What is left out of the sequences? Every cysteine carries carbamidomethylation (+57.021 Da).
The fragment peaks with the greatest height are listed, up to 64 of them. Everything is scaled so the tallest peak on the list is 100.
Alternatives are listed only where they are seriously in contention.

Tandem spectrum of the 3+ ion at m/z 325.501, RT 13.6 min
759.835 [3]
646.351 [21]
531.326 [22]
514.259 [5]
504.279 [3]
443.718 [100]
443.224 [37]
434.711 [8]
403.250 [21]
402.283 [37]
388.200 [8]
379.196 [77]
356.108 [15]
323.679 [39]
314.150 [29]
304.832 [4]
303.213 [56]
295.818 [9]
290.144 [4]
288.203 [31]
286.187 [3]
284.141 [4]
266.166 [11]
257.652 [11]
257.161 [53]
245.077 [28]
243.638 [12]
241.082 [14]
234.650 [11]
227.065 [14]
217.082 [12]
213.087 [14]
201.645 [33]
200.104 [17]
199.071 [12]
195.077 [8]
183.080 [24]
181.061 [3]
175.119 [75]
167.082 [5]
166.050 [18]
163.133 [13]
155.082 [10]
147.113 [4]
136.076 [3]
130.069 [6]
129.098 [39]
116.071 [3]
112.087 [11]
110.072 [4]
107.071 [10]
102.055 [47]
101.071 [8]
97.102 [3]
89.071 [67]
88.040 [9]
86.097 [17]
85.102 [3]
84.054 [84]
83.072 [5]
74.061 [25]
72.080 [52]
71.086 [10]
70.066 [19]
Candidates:
1. AQEDEVKR	99%
Calculated mass: 973.4829 Da
Intensity explained: 57%
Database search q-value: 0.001
Observed mass: 973.481 Da
Stretches of unproven order: A1-Q2
Identified fragments: 72.080 [V immonium]; 88.040 [D immonium]; 101.071 [Q immonium]; 102.055 [E immonium]; 112.087 [R-NH3 immonium]; 175.119 [y1]; 200.104 [b2]; 201.645 [y3^2+]; 217.082 [int. ED-CO]; 227.065 [int. ED-H2O]; 245.077 [int. ED]; 257.161 [y4-H2O^2+]; 257.652 [y4-NH3^2+]; 266.166 [y4^2+]; 286.187 [y2-NH3]; 303.213 [y2]; 323.679 [y5^2+]; 379.196 [y6-H2O^2+]; 388.200 [y6^2+]; 402.283 [y3]; 443.224 [y7-H2O^2+]; 443.718 [y7-NH3^2+]; 531.326 [y4]; 646.351 [y5]

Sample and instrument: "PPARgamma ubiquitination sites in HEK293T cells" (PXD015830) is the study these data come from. The specimen is from Homo sapiens. Enzyme used for proteolysis: trypsin. The mass spectrometer used for acquisition was Q Exactive.